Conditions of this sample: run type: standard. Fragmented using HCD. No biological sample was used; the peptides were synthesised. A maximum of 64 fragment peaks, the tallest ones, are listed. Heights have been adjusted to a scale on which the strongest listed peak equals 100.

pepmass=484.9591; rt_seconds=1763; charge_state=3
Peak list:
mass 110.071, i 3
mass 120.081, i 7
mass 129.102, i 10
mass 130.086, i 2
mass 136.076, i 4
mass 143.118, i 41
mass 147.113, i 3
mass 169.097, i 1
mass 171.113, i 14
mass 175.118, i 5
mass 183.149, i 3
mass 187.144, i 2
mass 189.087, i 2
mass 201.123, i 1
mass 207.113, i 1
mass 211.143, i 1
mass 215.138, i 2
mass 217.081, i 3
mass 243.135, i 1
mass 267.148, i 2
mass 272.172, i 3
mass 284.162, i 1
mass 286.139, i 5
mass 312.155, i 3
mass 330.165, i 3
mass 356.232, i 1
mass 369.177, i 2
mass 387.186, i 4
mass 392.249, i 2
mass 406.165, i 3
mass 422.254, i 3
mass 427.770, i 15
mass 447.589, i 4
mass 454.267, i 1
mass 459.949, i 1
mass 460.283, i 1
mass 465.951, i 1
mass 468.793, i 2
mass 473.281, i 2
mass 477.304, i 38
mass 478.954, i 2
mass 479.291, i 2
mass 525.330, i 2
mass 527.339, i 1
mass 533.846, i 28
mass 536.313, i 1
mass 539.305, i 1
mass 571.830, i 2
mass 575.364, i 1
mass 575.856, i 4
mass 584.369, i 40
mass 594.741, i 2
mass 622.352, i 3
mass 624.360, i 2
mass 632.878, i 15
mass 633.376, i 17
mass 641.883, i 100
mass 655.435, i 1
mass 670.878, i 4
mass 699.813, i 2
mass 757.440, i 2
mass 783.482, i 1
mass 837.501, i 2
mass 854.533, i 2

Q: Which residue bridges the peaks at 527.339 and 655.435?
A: A residue mass of 128.095, that of lysine (K), matches the observed gap of 128.096.

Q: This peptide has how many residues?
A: The peptide is 13 residues long.

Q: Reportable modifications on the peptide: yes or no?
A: No, nothing to report.

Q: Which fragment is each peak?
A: 175.118 is y1; 272.172 is y2; 527.339 is y4; 655.435 is y5; 392.249 is y6^2+; 854.533 is y7; 427.770 is y7^2+; 477.304 is y8^2+; 533.846 is y9^2+; 584.369 is y10^2+; 641.883 is y11^2+; 465.951 is y12^3+; 171.113 is b2; 286.139 is b3; 387.186 is b4; 837.501 is y7-NH3; 468.793 is y8-NH3^2+; 525.330 is y9-NH3^2+; 575.364 is y10-H2O^2+; 575.856 is y10-NH3^2+; 632.878 is y11-H2O^2+; 633.376 is y11-NH3^2+; 369.177 is b4-H2O; 143.118 is a2; 478.954 is precursor-H2O^3+; 187.144 is internal TL-CO; 189.087 is internal DT-CO; 215.138 is internal TL; 217.081 is internal DT; 312.155 is internal LDT-H2O; 330.165 is internal LDT; 356.232 is internal QKV; 479.291 is precursor-H2O^3+ iso1

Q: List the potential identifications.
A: GLDTLVAQKVRPR - confident